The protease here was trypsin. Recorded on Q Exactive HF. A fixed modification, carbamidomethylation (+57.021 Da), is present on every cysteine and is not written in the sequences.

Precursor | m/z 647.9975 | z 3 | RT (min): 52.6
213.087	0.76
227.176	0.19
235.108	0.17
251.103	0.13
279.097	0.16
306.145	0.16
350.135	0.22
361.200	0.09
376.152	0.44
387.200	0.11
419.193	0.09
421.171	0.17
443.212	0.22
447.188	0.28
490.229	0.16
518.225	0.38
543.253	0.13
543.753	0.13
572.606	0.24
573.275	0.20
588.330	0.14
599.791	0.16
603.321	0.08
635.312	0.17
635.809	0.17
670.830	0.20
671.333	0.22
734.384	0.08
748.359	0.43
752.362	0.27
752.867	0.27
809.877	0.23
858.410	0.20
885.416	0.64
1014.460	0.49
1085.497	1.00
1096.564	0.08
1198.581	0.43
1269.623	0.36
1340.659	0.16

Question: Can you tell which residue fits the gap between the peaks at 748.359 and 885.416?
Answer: The difference is 137.057, which corresponds to histidine (H), residue mass 137.059.

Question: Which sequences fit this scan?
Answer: ILPDYAAIAEHCNLWR
Certainty: 0.99

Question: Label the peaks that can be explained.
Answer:
| m/z | ion |
|---|---|
| 213.087 | int(PD) |
| 227.176 | b(2) |
| 235.108 | int(YA) |
| 251.103 | int(DY-CO) |
| 279.097 | int(DY) |
| 306.145 | int(YAA) |
| 350.135 | int(DYA) |
| 361.200 | y(2) |
| 376.152 | int(PDY) |
| 421.171 | int(DYAA) |
| 443.212 | y(6) 2+ |
| 447.188 | int(PDYA) |
| 518.225 | int(PDYAA) |
| 543.253 | y(8) 2+ |
| 543.753 | y(8) 2+ iso1 |
| 572.606 | y(14) 3+ |
| 588.330 | y(4) |
| 599.791 | y(9) 2+ |
| 635.312 | y(10) 2+ |
| 635.809 | y(10) 2+ iso1 |
| 670.830 | y(11) 2+ |
| 671.333 | y(11) 2+ iso1 |
| 748.359 | y(5) |
| 752.362 | y(12) 2+ |
| 752.867 | y(12) 2+ iso1 |
| 809.877 | y(13) 2+ |
| 858.410 | y(14) 2+ |
| 885.416 | y(6) |
| 1014.460 | y(7) |
| 1085.497 | y(8) |
| 1198.581 | y(9) |
| 1269.623 | y(10) |
| 1340.659 | y(11) |